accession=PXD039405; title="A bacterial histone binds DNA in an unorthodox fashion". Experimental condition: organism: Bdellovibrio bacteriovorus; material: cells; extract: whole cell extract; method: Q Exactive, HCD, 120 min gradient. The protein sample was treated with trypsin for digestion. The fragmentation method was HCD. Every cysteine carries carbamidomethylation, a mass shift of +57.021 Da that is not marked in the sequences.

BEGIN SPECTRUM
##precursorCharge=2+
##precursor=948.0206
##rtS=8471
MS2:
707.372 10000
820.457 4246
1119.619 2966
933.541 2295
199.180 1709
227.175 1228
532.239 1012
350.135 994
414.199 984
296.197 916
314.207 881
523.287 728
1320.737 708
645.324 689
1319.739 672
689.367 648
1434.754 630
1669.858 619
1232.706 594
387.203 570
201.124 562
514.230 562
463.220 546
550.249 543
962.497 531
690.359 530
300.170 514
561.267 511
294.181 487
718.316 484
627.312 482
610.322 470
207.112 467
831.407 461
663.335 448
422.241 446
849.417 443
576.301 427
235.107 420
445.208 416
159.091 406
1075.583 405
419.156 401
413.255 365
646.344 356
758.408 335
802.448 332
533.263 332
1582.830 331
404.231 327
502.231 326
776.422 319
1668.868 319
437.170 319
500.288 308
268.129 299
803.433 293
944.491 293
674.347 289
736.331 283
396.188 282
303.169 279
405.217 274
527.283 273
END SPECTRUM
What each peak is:
159.091 imm(W)
199.180 a2+
201.124 int(LS)
207.112 int(SF-CO)
227.175 b2+
235.107 int(SF)
294.181 y2+
296.197 b3-H2O+
300.170 int(LW)
314.207 b3+
350.135 int(SFD)
387.203 int(SLW)
404.231 y3-H2O+
405.217 y3-NH3+
413.255 int(LWI)
414.199 int(PSTQ)
422.241 y3+
437.170 int(SFDS)
463.220 int(LSFD)
500.288 int(SLWI)
502.231 int(DSLW)
523.287 y4+
561.267 int(PSTQF)
576.301 b5+
610.322 y5+
645.324 b6-H2O+
663.335 b6+
689.367 y6-H2O+
707.372 y6+
758.408 b7-H2O+
776.422 b7+
802.448 y7-H2O+
803.433 y7-NH3+
820.457 y7+
933.541 y8+
944.491 b8-H2O+
962.497 b8+
1075.583 b9+
1119.619 y9+
1232.706 y10+
1319.739 y11+
1320.737 y11+ M+1
1434.754 y12+
1668.868 y14+
1669.858 y14+ M+1
Proposed sequence: LLSFDSLWILPSTQFK
Assignment confidence: 99%
Modifications: none; Theoretical neutral mass: 1894.0240 Da; Error: +1.4 ppm; Backbone bonds with an ion: 13 of 15; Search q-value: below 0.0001; Species: Bdellovibrio bacteriovorus